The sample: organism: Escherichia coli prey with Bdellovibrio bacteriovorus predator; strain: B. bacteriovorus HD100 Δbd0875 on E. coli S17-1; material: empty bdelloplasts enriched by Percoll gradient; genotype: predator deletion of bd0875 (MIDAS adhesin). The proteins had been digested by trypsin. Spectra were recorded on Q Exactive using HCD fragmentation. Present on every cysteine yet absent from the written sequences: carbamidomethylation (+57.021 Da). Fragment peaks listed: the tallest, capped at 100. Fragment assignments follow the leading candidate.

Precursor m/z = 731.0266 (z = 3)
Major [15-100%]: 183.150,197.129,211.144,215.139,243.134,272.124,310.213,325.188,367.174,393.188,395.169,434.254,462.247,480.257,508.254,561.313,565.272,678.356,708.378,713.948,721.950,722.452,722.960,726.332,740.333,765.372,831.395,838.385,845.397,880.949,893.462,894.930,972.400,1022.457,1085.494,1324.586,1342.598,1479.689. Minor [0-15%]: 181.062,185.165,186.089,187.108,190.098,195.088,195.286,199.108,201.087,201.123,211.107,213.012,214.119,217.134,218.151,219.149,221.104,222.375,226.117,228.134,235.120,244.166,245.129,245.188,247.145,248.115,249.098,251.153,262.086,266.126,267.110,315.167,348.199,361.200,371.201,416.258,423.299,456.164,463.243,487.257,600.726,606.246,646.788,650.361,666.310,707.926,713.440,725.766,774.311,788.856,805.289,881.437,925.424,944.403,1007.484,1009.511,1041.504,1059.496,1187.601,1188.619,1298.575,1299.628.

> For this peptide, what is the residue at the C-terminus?
That is alanine (A).

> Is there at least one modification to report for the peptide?
No modifications to list.

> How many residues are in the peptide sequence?
A total of 21 residues.

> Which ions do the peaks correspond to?
b4 at 395.169; b5 at 508.254; a5 at 480.257; b14++ at 740.333; b6 at 565.272; b16++ at 845.397; a4 at 367.174; b7 at 678.356; b17++ at 894.930; b13 at 1342.598; int(PLV) at 310.213; b13-H2O at 1324.586; b8 at 838.385; y3-H2O at 272.124; int(SAHP) at 393.188; b9 at 925.424; b15++ at 788.856; a7 at 650.361; int(CSAH) at 456.164; int(PLVI) at 423.299

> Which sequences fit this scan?
#1 AGEHIGICSVCSAHPLVIEAA (high, 99%)